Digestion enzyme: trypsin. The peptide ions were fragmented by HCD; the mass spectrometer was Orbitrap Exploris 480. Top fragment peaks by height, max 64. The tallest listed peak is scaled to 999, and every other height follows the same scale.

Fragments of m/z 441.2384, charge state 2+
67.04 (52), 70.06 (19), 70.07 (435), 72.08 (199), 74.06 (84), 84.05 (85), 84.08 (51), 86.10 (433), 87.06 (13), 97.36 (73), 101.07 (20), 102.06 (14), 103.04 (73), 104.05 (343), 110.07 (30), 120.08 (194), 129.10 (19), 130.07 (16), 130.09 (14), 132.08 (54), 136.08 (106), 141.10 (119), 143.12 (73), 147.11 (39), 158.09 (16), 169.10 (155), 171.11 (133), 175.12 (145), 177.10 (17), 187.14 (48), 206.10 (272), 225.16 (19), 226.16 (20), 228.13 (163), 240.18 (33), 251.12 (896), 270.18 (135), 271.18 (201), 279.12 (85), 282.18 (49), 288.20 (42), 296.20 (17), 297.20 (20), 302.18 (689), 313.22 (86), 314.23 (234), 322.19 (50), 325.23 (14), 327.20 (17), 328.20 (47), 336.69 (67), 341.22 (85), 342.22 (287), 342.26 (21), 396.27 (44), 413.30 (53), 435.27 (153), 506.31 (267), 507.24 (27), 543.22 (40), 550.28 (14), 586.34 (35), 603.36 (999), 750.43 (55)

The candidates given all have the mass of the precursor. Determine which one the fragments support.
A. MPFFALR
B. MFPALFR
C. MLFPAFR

Option: B; peptide: MFPALFR. Ion types: b and y; matched: 4 for A, 8 for B and 3 for C.

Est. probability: 99%
Identified fragments: imm(P) 70.07, imm(L/I) 86.10, imm(M) 104.05, imm(F) 120.08, PA-CO internal 141.10, y1-NH3 158.09, PA internal 169.10, y1 175.12, a2 251.12, b2 279.12, PAL internal 282.18, y5++ 302.18, y2 322.19, y3 435.27, y4 506.31, y5-NH3 586.34, y5 603.36, y6 750.43